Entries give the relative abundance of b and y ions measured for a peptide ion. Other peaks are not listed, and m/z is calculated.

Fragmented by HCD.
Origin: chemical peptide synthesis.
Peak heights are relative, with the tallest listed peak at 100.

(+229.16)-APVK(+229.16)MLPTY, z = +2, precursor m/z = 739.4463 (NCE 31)
283.129 3 y2
301.207 24 b1
380.182 16 y3
427.797 6 b4++
493.317 30 b5++
497.328 2 b3
549.859 100 b6++
589.346 3 y8++
598.385 4 b7++
648.909 21 b8++
854.586 5 b4
981.564 3 y6
985.627 10 b5
1080.632 1 y7
1098.711 21 b6
1177.685 29 y8

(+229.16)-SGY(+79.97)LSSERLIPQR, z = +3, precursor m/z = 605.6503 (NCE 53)
175.119 100 y1
200.619 3 y3++
303.178 9 y2
317.202 16 b1
374.224 48 b2
391.753 4 y6++
400.230 56 y3
456.275 1 y7++
513.314 11 y4
595.276 7 b8++
617.253 24 b3
626.398 8 y5
730.337 6 b4
817.369 1 b5
1033.444 2 b7

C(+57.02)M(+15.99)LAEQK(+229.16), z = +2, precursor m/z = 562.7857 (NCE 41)
308.073 100 b2
376.276 63 y1
421.157 20 b3
492.194 5 b4
504.334 57 y2
633.377 60 y3
704.414 62 y4
817.498 38 y5

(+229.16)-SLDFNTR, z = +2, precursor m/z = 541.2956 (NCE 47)
175.119 52 y1
276.167 9 y2
317.202 27 b1
390.210 6 y3
430.286 16 b2
537.278 52 y4
545.313 100 b3
652.305 6 y5
692.382 14 b4
765.389 3 y6
806.425 7 b5

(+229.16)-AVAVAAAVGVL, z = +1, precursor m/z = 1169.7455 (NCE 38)
301.207 37 b1
400.276 52 b2
471.313 100 b3
570.381 72 b4
641.418 75 b5
712.456 65 b6
783.493 42 b7
882.561 8 b8
939.582 9 b9

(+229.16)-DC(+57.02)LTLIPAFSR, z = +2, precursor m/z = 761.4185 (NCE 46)
175.119 64 y1
262.151 13 y2
345.197 71 b1
409.219 9 y3
480.257 5 y4
505.228 72 b2
577.309 48 y5
618.312 58 b3
690.393 9 y6
719.360 100 b4
803.477 9 y7
832.444 43 b5
904.525 8 y8
945.528 10 b6
1017.609 4 y9
1177.640 14 y10

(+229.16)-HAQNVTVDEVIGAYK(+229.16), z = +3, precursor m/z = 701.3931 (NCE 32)
270.173 1 y2++
283.666 1 b3++
340.688 14 b4++
367.229 3 b1
376.276 26 y1
390.222 18 b5++
438.266 2 b2
440.746 23 b6++
490.280 7 b7++
539.339 36 y2
547.793 61 b8++
566.325 6 b3
610.376 26 y3
612.315 76 b9++
661.849 13 b10++
667.398 100 y4
680.368 11 b4
718.391 1 b11++
746.901 2 b12++
779.436 22 b5
780.482 46 y5
879.550 5 y6
880.484 11 b6
979.552 9 b7
1008.593 1 y7
1094.579 5 b8
1123.620 4 y8
1222.688 1 y9
1223.622 12 b9
1322.690 7 b10

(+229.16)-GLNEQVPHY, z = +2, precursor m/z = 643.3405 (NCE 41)
287.192 14 b1
319.140 47 y2
400.276 27 b2
416.193 16 y3
514.319 53 b3
643.361 81 b4
771.420 100 b5
870.488 14 b6

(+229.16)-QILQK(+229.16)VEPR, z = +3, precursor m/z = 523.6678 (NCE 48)
175.119 50 y1
272.172 100 y2
358.229 46 b1
401.214 2 y3
471.313 28 b2
500.283 3 y4
535.360 13 b5++
549.845 2 y7++
584.397 15 b3
584.895 2 b6++
606.387 2 y8++
649.416 1 b7++
712.456 9 b4
985.599 1 y6
1098.683 2 y7

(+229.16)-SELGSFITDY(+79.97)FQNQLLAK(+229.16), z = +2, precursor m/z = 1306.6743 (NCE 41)
317.202 34 b1
376.276 68 y1
446.245 100 b2
447.313 60 y2
559.329 37 b3
560.397 36 y3
616.350 35 b4
673.481 19 y4
703.382 60 b5
801.540 8 y5
850.451 53 b6
915.582 10 y6
963.535 26 b7
1043.641 5 y7
1064.583 13 b8
1179.609 34 b9

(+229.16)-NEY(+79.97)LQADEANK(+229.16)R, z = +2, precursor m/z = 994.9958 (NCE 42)
175.119 49 y1
344.213 79 b1
473.256 100 b2
532.377 16 y2
646.420 7 y3
716.285 45 b3
717.457 41 y4
846.500 88 y5
957.428 12 b5
961.526 13 y6
1028.465 6 b6
1032.564 20 y7
1143.492 18 b7
1160.622 15 y8
1273.706 12 y9

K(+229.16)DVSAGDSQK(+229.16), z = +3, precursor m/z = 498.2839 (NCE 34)
252.671 6 y2++
296.187 10 y3++
330.200 15 b4++
365.718 4 b5++
376.276 100 y1
394.229 4 b6++
417.730 5 y6++
451.743 3 b7++
473.292 70 b2
495.259 6 b8++
504.334 53 y2
572.361 57 b3
591.366 51 y3
659.393 45 b4
706.393 19 y4
730.430 22 b5
763.415 46 y5
787.451 13 b6
834.452 9 y6
902.478 10 b7
921.484 4 y7